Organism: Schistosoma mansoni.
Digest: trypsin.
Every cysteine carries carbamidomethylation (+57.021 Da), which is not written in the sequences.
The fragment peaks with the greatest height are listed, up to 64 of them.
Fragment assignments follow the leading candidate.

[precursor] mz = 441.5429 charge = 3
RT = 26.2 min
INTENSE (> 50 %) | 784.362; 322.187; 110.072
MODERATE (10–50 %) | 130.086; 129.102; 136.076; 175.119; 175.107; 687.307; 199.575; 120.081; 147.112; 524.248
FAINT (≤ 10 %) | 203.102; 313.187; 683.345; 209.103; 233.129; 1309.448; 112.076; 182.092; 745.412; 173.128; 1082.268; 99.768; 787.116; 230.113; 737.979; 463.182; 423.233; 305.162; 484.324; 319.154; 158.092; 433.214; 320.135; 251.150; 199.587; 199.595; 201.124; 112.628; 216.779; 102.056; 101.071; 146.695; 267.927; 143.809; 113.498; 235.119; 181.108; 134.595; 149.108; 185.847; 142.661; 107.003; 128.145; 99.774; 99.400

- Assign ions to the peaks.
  {"101.071": "imm Q", "110.072": "imm H", "120.081": "imm F", "136.076": "imm Y", "158.092": "y1-17", "175.107": "a2", "175.119": "y1", "181.108": "internal AH-28", "203.102": "b2", "209.103": "internal AH", "230.113": "internal TQ", "235.119": "internal HP", "305.162": "y2-17", "322.187": "y2", "463.182": "internal PYSD", "524.248": "y4", "687.307": "y5", "784.362": "y6"}

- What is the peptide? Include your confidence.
  TTQAHPYSDFR
ID confidence: 99%

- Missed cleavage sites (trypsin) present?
  No missed sites.